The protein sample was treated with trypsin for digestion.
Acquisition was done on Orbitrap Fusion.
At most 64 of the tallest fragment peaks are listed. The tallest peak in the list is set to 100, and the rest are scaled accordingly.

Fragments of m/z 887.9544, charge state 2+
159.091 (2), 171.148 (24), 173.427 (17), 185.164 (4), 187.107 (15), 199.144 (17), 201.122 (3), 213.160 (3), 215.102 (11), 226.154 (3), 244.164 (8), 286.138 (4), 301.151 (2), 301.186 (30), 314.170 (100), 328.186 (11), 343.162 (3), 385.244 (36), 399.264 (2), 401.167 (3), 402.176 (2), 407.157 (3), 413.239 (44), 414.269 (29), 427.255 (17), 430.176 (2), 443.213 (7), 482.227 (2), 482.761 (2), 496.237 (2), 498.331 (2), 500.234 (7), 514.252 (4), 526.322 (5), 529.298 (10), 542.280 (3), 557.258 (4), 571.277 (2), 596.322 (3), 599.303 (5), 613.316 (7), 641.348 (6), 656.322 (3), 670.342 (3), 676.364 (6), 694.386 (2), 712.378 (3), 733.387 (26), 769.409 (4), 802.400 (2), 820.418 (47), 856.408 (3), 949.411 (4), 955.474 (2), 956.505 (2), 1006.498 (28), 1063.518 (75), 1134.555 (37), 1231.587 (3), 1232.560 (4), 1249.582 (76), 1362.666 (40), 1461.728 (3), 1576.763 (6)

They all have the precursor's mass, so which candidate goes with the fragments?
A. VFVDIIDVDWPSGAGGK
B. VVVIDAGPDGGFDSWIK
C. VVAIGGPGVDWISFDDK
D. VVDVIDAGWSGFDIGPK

Option D. b and y ions matched in the spectrum: 0 for A, 4 for B, 2 for C and 20 for D.

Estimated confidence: 99%
Fragment ions: 159.091 (Imm-W) | 171.148 (a2) | 185.164 (internal-VI-CO) | 187.107 (internal-VD-CO) | 199.144 (b2) | 213.160 (internal-VI) | 215.102 (internal-VD) | 226.154 (y2-H2O) | 244.164 (y2) | 286.138 (internal-DIG) | 301.186 (y3) | 314.170 (b3) | 328.186 (internal-DVI) | 385.244 (a4) | 402.176 (internal-AGWS) | 407.157 (internal-SGFD) | 413.239 (b4) | 414.269 (y4) | 427.255 (internal-VDVI) | 443.213 (internal-DVID) | 498.331 (a5) | 526.322 (b5) | 529.298 (y5) | 641.348 (b6) | 676.364 (y6) | 733.387 (y7) | 769.409 (b8) | 802.400 (y8-H2O) | 820.418 (y8) | 1006.498 (y9) | 1063.518 (y10) | 1134.555 (y11) | 1232.560 (y12-NH3) | 1249.582 (y12) | 1362.666 (y13) | 1461.728 (y14) | 1576.763 (y15)